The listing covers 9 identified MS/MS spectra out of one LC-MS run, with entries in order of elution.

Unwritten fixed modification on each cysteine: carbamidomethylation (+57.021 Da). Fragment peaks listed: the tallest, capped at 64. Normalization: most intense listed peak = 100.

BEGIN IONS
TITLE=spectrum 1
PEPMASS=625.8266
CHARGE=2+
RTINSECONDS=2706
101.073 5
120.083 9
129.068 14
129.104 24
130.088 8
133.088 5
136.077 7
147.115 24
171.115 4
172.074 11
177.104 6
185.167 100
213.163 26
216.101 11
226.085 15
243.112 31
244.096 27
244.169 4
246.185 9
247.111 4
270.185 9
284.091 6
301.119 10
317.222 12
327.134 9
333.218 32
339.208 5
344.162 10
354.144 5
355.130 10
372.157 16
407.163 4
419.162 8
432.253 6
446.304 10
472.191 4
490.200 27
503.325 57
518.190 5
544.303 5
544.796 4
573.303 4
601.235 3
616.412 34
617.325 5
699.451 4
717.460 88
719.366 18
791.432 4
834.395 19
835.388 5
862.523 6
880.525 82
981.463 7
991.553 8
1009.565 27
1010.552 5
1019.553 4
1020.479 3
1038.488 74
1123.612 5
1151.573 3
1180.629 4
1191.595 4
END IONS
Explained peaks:
* 147.115 = y1 +K
* 317.222 = y3 +GL
* 432.253 = y4 +D
* 719.366 = y7 +GTE
* 834.395 = y8 +D
* 981.463 = y9 +F
* 1038.488 = y10 +G
* 1151.573 = y11 +I
* 213.163 = b2 +VI
* 270.185 = b3 +G
* 129.104 = y1-H2O
* 130.088 = y1-NH3
* 1020.479 = y10-H2O
* 185.167 = a2
* 120.083 = imm(F)
Shortlist:
- VIGFDGTEDGLK	secure

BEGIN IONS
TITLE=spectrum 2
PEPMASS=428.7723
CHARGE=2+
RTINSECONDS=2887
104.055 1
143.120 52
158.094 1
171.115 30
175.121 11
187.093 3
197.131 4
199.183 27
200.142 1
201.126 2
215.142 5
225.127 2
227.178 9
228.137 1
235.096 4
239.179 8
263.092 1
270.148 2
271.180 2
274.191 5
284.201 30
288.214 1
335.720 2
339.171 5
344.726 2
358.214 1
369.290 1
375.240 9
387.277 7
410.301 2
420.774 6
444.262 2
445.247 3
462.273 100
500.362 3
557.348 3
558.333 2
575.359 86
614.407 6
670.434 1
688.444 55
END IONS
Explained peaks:
* 175.121 = y1 +R
* 274.191 = y2 +V
* 387.277 = y3 +L
* 500.362 = y4 +L
* 614.407 = y5 +N
* 158.094 = y1-NH3
* 225.127 = b2-H2O
* 339.171 = b3-H2O
* 215.142 = a2
Shortlist:
- ELNLLVR	probable

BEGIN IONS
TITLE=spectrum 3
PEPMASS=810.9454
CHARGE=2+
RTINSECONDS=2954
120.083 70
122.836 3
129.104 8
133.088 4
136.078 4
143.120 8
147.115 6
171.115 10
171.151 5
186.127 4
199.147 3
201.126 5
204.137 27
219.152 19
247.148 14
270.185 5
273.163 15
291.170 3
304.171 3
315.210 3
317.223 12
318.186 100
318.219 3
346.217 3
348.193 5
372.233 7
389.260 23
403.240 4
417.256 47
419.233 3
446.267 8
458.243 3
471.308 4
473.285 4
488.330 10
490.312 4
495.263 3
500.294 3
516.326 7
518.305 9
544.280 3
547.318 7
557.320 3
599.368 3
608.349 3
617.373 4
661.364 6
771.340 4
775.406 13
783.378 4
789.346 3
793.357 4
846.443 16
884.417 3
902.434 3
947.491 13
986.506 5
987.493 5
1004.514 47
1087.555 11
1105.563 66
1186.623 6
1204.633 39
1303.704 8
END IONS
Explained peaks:
* 147.115 = y1 +K
* 204.137 = y2 +G
* 317.223 = y3 +I
* 446.267 = y4 +E
* 547.318 = y5 +T
* 661.364 = y6 +N
* 775.406 = y7 +N
* 846.443 = y8 +A
* 947.491 = y9 +T
* 1004.514 = y10 +G
* 1105.563 = y11 +T
* 1204.633 = y12 +V
* 1303.704 = y13 +V
* 171.115 = b2 +GL
* 318.186 = b3 +F
* 417.256 = b4 +V
* 516.326 = b5 +V
* 617.373 = b6 +T
* 129.104 = y1-H2O
* 186.127 = y2-H2O
* 986.506 = y10-H2O
* 987.493 = y10-NH3
* 1087.555 = y11-H2O
* 544.280 = y11-H2O²⁺
* 1186.623 = y12-H2O
* 599.368 = b6-H2O
* 143.120 = a2
* 389.260 = a4
* 488.330 = a5
* 171.151 = internal VV-CO
* 199.147 = internal VV
* 201.126 = internal VT
* 219.152 = internal FV-CO
* 247.148 = internal FV
* 346.217 = internal FVV
* 120.083 = imm(F)
Shortlist:
- GLFVVTGTANNTEIGK	secure

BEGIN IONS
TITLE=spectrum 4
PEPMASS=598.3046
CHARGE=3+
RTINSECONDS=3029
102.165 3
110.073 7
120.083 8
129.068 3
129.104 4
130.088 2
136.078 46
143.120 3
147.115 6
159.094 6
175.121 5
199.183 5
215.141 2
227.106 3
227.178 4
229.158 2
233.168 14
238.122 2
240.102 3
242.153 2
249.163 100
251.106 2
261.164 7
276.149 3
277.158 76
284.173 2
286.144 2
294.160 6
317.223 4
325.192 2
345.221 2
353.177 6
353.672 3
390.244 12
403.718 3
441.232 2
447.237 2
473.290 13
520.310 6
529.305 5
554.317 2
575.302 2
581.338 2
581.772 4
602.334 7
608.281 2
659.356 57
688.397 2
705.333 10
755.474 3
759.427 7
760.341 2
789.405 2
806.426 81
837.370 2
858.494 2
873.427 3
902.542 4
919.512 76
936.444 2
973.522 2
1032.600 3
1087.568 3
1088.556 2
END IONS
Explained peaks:
* 147.115 = y1 +K
* 284.173 = y2 +H
* 447.237 = y3 +Y
* 575.302 = y4 +Q
* 759.427 = y6 +AI
* 858.494 = y7 +V
* 973.522 = y8 +D
* 1087.568 = y9 +N
* 129.068 = b2 +AG
* 242.153 = b3 +L
* 129.104 = y1-H2O
* 130.088 = y1-NH3
* 110.073 = imm(H)
* 136.078 = imm(Y)
* 159.094 = imm(W)
Shortlist:
- AGLDYWNDVAIQYHK	probable

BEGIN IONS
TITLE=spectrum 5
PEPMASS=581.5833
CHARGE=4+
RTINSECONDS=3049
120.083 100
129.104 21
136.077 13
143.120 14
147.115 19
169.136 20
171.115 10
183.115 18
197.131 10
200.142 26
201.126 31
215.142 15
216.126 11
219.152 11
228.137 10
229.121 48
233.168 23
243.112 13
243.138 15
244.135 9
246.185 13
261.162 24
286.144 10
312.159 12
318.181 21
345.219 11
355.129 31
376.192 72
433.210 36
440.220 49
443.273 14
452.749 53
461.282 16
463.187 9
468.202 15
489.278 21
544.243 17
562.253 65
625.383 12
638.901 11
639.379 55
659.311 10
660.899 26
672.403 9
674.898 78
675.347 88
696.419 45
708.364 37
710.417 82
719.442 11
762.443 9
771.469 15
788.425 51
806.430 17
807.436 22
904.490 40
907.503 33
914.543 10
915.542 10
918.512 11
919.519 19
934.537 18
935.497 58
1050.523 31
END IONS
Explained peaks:
* 147.115 = y1 +K
* 246.185 = y2 +V
* 708.364 = y6
* 807.436 = y7 +V
* 904.490 = y8 +P
* 452.749 = y8²⁺
* 639.379 = b12²⁺
* 674.898 = b13²⁺ +A
* 710.417 = b14²⁺ +A
* 129.104 = y1-H2O
* 312.159 = internal PVD
* 463.187 = internal DFEA
* 659.311 = internal PVDFEA
* 120.083 = imm(F)
Shortlist:
- DRTPITVRPGALAAPVDFEAVK	probable

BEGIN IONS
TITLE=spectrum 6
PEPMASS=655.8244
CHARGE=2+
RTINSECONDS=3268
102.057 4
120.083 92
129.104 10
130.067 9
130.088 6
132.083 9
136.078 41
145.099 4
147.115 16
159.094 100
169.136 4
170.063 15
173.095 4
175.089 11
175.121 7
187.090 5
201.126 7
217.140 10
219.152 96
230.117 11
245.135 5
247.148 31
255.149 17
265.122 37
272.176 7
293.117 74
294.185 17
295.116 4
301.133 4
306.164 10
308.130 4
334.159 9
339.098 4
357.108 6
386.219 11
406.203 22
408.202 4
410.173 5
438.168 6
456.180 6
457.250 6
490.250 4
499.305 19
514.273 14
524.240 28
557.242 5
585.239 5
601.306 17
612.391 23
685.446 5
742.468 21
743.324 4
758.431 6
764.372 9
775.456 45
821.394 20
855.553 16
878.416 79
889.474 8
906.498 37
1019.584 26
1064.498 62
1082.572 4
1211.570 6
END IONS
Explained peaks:
* 147.115 = y1 +K
* 294.185 = y2 +F
* 457.250 = y3 +Y
* 514.273 = y4 +G
* 601.306 = y5 +S
* 764.372 = y6 +Y
* 821.394 = y7 +G
* 878.416 = y8 +G
* 1064.498 = y9 +W
* 1211.570 = y10 +F
* 247.148 = b2 +VF
* 490.250 = b4 +WG
* 129.104 = y1-H2O
* 130.088 = y1-NH3
* 524.240 = y9-NH3²⁺
* 219.152 = a2
* 301.133 = internal WGG
* 306.164 = internal FW-CO
* 308.130 = internal GYS
* 334.159 = internal FW
* 120.083 = imm(F)
* 136.078 = imm(Y)
* 159.094 = imm(W)
Shortlist:
- VFWGGYSGYFK	secure

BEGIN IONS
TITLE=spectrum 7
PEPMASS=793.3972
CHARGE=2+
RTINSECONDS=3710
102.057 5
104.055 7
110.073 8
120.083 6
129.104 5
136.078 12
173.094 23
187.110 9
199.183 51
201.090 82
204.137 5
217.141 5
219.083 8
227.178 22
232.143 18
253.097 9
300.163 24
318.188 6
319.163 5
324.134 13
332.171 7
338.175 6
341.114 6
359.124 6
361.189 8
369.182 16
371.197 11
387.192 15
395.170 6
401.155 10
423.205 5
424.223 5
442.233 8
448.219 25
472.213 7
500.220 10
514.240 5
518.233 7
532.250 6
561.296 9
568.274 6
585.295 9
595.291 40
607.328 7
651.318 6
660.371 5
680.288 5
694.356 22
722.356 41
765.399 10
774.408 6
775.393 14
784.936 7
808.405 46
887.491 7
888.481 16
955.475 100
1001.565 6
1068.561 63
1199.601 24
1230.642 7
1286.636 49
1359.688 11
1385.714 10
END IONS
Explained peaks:
* 232.143 = y2 +GR
* 361.189 = y3 +E
* 448.219 = y4 +S
* 595.291 = y5 +F
* 694.356 = y6 +V
* 808.405 = y7 +N
* 955.475 = y8 +F
* 1068.561 = y9 +L
* 1199.601 = y10 +M
* 1286.636 = y11 +S
* 1385.714 = y12 +V
* 201.090 = b2 +AE
* 300.163 = b3 +V
* 387.192 = b4 +S
* 518.233 = b5 +M
* 369.182 = b4-H2O
* 500.220 = b5-H2O
* 173.094 = a2
* 187.110 = internal VS
* 219.083 = internal SM
* 332.171 = internal SML
* 102.057 = imm(E)
* 104.055 = imm(M)
* 120.083 = imm(F)
Shortlist:
- AEVSMLFNVFSEGR	secure

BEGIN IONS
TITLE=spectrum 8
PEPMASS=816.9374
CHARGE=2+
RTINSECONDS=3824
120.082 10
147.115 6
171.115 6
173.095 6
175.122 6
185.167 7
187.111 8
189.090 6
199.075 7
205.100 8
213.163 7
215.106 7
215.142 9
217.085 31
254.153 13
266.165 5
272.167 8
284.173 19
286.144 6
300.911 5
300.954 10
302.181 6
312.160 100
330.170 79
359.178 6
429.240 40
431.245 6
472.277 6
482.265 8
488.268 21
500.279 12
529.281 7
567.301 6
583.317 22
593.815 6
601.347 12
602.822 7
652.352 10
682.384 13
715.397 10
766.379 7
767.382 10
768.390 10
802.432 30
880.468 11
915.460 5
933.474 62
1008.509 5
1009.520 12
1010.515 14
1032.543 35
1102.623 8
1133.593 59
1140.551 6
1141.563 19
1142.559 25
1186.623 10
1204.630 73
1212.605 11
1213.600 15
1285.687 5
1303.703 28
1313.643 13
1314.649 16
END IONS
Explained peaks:
* 147.115 = y1 +K
* 284.173 = y2 +H
* 431.245 = y3 +F
* 488.268 = y4 +G
* 715.397 = y6 +NL
* 802.432 = y7 +S
* 933.474 = y8 +M
* 1032.543 = y9 +V
* 1133.593 = y10 +T
* 567.301 = y10²⁺
* 1204.630 = y11 +A
* 602.822 = y11²⁺
* 1303.703 = y12 +V
* 652.352 = y12²⁺
* 217.085 = b2 +DT
* 330.170 = b3 +I
* 429.240 = b4 +V
* 500.279 = b5 +A
* 266.165 = y2-H2O
* 915.460 = y8-H2O
* 1186.623 = y11-H2O
* 593.815 = y11-H2O²⁺
* 1285.687 = y12-H2O
* 199.075 = b2-H2O
* 312.160 = b3-H2O
* 482.265 = b5-H2O
* 583.317 = b6-H2O
* 682.384 = b7-H2O
* 189.090 = a2
* 171.115 = internal VA
* 173.095 = internal AT
* 185.167 = internal IV-CO
* 205.100 = internal GF
* 213.163 = internal IV
* 215.142 = internal TI
* 120.082 = imm(F)
Shortlist:
- DTIVATVMSNLGFHK	secure

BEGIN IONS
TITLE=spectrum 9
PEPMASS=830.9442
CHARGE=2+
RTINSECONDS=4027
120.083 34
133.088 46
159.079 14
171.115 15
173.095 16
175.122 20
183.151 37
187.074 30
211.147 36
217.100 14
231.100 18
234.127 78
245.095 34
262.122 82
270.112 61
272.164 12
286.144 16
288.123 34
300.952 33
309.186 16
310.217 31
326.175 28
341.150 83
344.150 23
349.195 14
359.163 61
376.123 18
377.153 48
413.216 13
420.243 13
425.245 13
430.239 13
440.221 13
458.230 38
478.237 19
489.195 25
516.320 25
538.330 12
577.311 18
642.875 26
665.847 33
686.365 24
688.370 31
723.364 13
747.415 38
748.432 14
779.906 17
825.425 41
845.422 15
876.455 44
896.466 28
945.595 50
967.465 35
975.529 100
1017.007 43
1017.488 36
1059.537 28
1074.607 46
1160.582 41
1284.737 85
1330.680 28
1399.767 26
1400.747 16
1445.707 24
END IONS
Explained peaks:
* 349.195 = y3 +AMK
* 478.237 = y4 +E
* 577.311 = y5 +V
* 747.415 = y7 +GL
* 876.455 = y8 +E
* 975.529 = y9 +V
* 1074.607 = y10 +V
* 1284.737 = y12 +PL
* 642.875 = y12²⁺
* 1399.767 = y13 +D
* 262.122 = b2 +NF
* 377.153 = b3 +D
* 686.365 = b6 +PLV
* 245.095 = b2-NH3
* 896.466 = b8-H2O
* 234.127 = a2
* 286.144 = internal VEG
* 310.217 = internal PLV
* 326.175 = internal DPL
* 425.245 = internal DPLV
* 538.330 = internal PLVVE
* 120.083 = imm(F)
Shortlist:
- NFDPLVVEGLVEAMK	secure

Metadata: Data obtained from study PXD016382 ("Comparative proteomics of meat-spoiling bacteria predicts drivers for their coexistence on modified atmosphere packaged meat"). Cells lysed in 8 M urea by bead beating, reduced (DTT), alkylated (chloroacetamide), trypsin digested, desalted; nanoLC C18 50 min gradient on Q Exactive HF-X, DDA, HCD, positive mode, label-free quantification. Conditions of this sample: material: bacterial cells; medium: meat simulation medium; time: exponential growth phase. Proteins were proteolysed with trypsin. Data were collected with HCD fragmentation on Q Exactive HF-X.